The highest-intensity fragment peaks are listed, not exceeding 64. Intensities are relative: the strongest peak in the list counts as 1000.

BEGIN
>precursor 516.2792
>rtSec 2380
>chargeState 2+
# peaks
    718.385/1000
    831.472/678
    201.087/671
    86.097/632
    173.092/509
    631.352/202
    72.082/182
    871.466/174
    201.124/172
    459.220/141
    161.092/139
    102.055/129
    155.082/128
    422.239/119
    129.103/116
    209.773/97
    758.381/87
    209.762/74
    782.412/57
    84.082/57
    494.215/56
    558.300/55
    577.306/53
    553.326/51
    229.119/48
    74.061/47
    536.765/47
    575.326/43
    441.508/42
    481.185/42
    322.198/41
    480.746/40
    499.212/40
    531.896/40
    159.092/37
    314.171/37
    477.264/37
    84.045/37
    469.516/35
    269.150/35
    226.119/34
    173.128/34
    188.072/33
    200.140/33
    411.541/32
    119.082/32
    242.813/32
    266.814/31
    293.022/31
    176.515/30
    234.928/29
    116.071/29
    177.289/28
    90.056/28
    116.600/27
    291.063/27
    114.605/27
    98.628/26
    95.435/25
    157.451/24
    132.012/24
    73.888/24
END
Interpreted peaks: E-H2O immonium 84.045, L/I immonium 86.097, y1 90.056, E immonium 102.055, y2 161.092, a2 173.092, int. IS-CO 173.128, b2 201.087, int. IS 201.124, b3 314.171, y6 631.352, y7 718.385, b7 758.381, y8 831.472, b8 871.466
Call: AEISSRNLAA (near certain, 99%)
Mods: none
Monoisotopic mass: 1030.5407 Da
Error: +3.0 ppm
Intensity explained: 66%
From protein: Glutamine-dependent NAD(+) synthetase (NADSYN1, Q6IA69)
Taxon: Homo sapiens

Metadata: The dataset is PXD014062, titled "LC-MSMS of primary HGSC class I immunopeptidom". The sample was taken from Homo sapiens. Digestion protocol: none (no protease). Recorded on Q Exactive HF.